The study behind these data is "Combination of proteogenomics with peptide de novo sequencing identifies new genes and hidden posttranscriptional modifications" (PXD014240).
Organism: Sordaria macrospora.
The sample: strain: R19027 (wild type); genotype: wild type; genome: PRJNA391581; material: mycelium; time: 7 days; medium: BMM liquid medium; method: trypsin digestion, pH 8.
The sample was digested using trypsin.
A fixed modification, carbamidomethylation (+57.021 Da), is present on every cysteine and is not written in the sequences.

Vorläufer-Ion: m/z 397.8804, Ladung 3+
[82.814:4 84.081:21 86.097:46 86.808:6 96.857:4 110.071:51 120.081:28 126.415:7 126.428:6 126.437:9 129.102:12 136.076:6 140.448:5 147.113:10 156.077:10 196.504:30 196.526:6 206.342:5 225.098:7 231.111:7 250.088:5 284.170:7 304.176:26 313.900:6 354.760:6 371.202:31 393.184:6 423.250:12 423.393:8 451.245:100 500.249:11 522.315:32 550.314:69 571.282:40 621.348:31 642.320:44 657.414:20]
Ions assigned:
147.113 y1
284.170 y2
371.202 y3
500.249 y4
571.282 y5
642.320 y6
304.176 b2
451.245 b3
550.314 b4
621.348 b5
129.102 y1-H2O
423.250 a3
522.315 a4
225.098 int SH
84.081 immonium K-NH3
110.071 immonium H
120.081 immonium F
Top candidate: RFFVAAESHK 0.99
Chemical formula: C55H82N16O14 | Mass error: -0.2 ppm | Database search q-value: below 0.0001 | From protein: Translation initiation factor eIF2B subunit alpha (SMACR_01798, A0A8S9A2V9) | Protein positions: 288-297 | Species: Sordaria macrospora | Precursor neutral mass: 1190.619 Da